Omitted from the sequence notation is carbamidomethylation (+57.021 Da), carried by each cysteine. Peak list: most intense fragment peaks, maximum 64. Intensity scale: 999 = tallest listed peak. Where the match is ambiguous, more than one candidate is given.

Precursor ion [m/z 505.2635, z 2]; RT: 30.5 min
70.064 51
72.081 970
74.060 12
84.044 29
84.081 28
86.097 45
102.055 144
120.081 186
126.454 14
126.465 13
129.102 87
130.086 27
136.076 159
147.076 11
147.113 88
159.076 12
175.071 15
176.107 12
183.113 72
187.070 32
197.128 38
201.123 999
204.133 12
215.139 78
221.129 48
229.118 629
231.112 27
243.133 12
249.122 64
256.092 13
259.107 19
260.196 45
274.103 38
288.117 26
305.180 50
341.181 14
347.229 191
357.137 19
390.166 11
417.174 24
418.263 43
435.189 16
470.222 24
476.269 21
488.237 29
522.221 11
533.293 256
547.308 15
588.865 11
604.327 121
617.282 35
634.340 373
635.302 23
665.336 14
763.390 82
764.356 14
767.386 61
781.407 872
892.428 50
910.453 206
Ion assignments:
72.081 imm. V
74.060 imm. T
84.044 imm. E-H2O
84.081 imm. K-NH3
86.097 imm. L/I
102.055 imm. E
120.081 imm. F
129.102 y1-H2O
130.086 y1-NH3
147.113 y1
159.076 int TG
187.070 int GE
201.123 a2
221.129 int FT-CO
229.118 b2
231.112 int FT-H2O
249.122 int FT
256.092 int GES-H2O
260.196 y2
274.103 int GES
288.117 int TGE
347.229 y3
435.189 int EFTG
476.269 y4
533.293 y5
634.340 y6
763.390 y7-H2O
781.407 y7
910.453 y8
Plausible peptides:
1. VEFTGESLK (confidence 99%)
Elemental formula: C45H72N10O16; Theoretical neutral mass: 1008.5128 Da; Mass error: -0.3 ppm; Intensity explained: 84%; From protein: Vacuolar proton pump subunit B (SMACR_06242, A0A8S8ZRD6); Observed mass: 1008.512 Da; Order taken from the database: none

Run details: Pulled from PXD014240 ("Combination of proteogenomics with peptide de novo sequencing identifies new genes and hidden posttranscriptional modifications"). Species of origin: Sordaria macrospora. Sample conditions: strain: R19027 (wild type); genotype: wild type; genome: PRJNA391581; material: mycelium; time: 7 days; medium: BMM liquid medium; method: trypsin digestion, pH 8. Protease: trypsin.